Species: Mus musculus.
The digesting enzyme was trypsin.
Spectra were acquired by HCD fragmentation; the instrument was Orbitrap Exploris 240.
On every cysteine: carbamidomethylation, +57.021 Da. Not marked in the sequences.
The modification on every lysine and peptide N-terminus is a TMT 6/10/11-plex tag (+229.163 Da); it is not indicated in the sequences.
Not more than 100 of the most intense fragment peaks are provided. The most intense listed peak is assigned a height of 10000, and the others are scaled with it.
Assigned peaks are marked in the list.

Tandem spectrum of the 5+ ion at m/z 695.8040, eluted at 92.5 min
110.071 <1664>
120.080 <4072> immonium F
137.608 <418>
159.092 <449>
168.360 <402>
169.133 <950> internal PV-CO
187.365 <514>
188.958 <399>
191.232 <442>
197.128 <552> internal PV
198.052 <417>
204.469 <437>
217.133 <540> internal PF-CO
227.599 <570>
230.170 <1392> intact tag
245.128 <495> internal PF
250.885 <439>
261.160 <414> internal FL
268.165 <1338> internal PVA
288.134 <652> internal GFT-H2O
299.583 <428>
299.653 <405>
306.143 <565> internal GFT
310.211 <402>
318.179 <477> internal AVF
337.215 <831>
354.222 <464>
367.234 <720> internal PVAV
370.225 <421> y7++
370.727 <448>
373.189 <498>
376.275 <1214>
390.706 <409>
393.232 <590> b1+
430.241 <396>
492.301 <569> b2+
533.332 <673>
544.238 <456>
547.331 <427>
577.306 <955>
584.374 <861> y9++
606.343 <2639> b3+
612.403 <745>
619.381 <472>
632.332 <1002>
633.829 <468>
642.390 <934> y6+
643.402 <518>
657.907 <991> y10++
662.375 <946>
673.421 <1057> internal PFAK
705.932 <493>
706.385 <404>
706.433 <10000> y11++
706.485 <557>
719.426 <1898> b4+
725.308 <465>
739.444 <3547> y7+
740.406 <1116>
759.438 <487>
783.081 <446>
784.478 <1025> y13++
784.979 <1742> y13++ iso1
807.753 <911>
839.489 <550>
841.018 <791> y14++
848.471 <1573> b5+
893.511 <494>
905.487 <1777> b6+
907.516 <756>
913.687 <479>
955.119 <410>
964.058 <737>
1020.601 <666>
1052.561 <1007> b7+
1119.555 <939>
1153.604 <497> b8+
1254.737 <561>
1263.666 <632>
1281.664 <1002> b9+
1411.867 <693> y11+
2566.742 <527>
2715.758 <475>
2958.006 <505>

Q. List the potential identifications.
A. YVNLEGFTQPVAVFLGVPFAKPPLGSLR
Confidence in the match: secure

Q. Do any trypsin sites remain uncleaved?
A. Zero.

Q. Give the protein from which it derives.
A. Carboxylesterase 1D (Ces1d, Q8VCT4), residues 37 to 64.